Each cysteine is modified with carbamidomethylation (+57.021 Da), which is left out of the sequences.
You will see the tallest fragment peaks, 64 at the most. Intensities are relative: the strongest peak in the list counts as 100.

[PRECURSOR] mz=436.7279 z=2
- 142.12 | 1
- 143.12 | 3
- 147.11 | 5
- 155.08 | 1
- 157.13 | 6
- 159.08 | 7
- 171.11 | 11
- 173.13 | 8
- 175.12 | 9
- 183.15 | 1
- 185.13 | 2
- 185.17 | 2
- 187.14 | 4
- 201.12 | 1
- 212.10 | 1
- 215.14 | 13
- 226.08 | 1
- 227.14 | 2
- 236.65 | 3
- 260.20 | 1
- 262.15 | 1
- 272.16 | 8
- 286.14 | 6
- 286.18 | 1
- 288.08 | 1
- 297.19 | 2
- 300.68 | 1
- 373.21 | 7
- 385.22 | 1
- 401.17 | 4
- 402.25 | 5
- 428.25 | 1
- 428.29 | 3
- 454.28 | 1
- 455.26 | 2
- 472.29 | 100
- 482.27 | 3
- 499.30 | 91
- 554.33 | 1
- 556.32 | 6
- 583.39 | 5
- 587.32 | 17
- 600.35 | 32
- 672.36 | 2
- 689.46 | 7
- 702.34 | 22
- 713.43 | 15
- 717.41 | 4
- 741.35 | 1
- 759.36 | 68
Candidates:
1) LGDDPLSR (prob. 0.99)
Elemental formula: C36H61N11O14; Error: +1.5 ppm; Bond coverage: 6 of 7; Protein: Eukaryotic translation initiation factor 3 subunit A (Eif3a, P23116); Protein positions: 878-885; Organism: Mus musculus; Order not fixed by the main ion series: P5-L6
Explained peaks: 175.12 -> y1, 262.15 -> y2, 472.29 -> y4, 236.65 -> y4++, 587.32 -> y5, 702.34 -> y6, 759.36 -> y7, 171.11 -> b2, 286.14 -> b3, 401.17 -> b4, 454.28 -> y4-H2O, 455.26 -> y4-NH3, 741.35 -> y7-H2O, 143.12 -> a2, 173.13 -> int. LS-CO, 201.12 -> int. LS, 288.08 -> int. GDD

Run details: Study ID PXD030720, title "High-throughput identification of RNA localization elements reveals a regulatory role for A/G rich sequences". Sample source (organism): Mus musculus. Sample details: material: RNA pull-down eluate from differentiated neuronal cell lysate; extract: desthiobiotinylated RNA affinity purification. Enzymatic digestion was performed using trypsin. Spectrometer: Q Exactive HF. The software merged each recognised isotope cluster into one peak at charge 1.